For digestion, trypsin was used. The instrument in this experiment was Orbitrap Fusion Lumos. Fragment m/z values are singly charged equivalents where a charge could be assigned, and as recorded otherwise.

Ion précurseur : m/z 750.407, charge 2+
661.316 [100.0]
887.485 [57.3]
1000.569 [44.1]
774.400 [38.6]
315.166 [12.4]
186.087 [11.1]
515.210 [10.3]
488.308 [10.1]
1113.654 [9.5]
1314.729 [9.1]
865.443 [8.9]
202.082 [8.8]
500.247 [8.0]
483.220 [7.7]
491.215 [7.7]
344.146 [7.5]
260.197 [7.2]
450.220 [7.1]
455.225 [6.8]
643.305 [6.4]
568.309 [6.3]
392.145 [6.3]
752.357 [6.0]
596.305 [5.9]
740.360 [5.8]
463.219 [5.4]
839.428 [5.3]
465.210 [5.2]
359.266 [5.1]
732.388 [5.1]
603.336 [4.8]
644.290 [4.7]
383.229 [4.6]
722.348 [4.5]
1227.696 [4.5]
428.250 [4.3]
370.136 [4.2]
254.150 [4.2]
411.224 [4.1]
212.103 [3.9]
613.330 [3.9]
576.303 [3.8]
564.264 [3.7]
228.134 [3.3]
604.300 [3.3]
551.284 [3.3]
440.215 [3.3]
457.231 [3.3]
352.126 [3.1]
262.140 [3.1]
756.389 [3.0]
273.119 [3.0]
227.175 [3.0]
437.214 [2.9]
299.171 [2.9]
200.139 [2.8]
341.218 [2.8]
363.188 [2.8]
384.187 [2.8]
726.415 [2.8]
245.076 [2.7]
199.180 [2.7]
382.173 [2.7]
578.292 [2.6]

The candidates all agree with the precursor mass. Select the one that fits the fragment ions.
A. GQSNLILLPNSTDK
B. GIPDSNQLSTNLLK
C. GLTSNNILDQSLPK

Which one? A, GQSNLILLPNSTDK.

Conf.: near certain
Annotated peaks:
  661.316 y6
  887.485 y8
  1000.569 y9
  774.400 y7
  315.166 int SNL
  186.087 b2
  515.210 int PNSTD
  1113.654 y10
  1314.729 y12
  202.082 int SN
  500.247 b5
  483.220 b5-NH3
  450.220 y4
  643.305 y6-H2O
  596.305 b6-NH3
  644.290 y6-NH3
  1227.696 y11
  428.250 int SNLI
  370.136 b4-NH3
  212.103 int PN
  613.330 b6
  564.264 y5
  228.134 int NL
  262.140 y2
  756.389 y7-H2O
  273.119 b3
  227.175 int LI
  200.139 int NL-CO
  341.218 int NLI
  363.188 y3
  726.415 b7
  199.180 int LI-CO